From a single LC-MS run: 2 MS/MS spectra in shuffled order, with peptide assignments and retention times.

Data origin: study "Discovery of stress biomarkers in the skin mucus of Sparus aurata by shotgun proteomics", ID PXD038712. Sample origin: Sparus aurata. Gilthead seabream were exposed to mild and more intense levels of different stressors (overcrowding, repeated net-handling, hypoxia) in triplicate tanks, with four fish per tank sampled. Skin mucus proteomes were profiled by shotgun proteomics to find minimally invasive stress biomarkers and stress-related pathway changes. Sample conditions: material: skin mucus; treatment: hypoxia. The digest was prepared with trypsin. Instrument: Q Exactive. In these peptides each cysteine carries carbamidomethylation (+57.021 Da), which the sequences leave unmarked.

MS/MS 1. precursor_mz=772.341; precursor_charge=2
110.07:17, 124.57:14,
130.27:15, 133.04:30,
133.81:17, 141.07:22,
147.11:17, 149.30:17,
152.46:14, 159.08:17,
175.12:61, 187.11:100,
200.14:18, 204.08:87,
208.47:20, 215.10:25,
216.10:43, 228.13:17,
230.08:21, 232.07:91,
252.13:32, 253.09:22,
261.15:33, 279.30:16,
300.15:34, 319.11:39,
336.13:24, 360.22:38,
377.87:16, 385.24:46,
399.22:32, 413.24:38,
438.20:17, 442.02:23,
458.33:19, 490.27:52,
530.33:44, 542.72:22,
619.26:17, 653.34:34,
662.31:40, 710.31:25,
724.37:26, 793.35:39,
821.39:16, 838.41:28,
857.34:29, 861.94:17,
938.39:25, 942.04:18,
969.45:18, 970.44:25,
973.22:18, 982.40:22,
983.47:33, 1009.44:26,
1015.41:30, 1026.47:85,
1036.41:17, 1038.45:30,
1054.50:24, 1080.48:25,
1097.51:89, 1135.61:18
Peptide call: CASQAGMNAYGTR[Deamidated]R (85%) / CASQAGMNAYGTRR[Deamidated] (5%)
The doubt is over which residue is modified.
Peak labels for the leading candidate: 232.07 -> b2+, 1097.51 -> y10+, 204.08 -> a2+, 1026.47 -> y9+, 175.12 -> y1+, 490.27 -> y4+, 319.11 -> b3+, 653.34 -> y5+, 133.04 -> a1+, 838.41 -> y7+, 724.37 -> y6+, 1009.44 -> y9-NH3+, 1080.48 -> y10-NH3+, 969.45 -> y8+, 821.39 -> y7-NH3+
Retention time: 24.2 min

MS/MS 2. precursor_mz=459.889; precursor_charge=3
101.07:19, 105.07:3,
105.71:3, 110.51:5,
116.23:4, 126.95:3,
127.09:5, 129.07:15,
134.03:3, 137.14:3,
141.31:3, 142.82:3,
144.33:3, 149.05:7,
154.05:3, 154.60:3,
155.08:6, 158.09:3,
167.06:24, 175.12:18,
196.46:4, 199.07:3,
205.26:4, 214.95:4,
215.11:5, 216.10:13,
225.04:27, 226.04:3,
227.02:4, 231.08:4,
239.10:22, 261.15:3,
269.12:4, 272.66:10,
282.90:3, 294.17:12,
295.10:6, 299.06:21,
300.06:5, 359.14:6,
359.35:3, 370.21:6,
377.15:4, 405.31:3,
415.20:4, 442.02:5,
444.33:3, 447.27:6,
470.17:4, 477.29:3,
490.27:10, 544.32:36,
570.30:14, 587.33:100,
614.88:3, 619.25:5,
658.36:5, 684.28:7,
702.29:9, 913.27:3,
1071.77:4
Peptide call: GASQAGM[Oxidation]TAPGTR[Deamidated]R (90%)
Peak labels: 587.33 -> y5+, 101.07 -> a2+, 175.12 -> y1+, 129.07 -> b2+, 570.30 -> y5-NH3+, 216.10 -> b3+, 294.17 -> y5++, 490.27 -> y4+, 702.29 -> b8-H2O+, 155.08 -> internal PG, 127.09 -> internal PG-CO, 658.36 -> y6+, 619.25 -> b7+, 377.15 -> internal AGM[Oxidation]T, 415.20 -> b5+, 158.09 -> y1-NH3+
Retention time: 18.3 min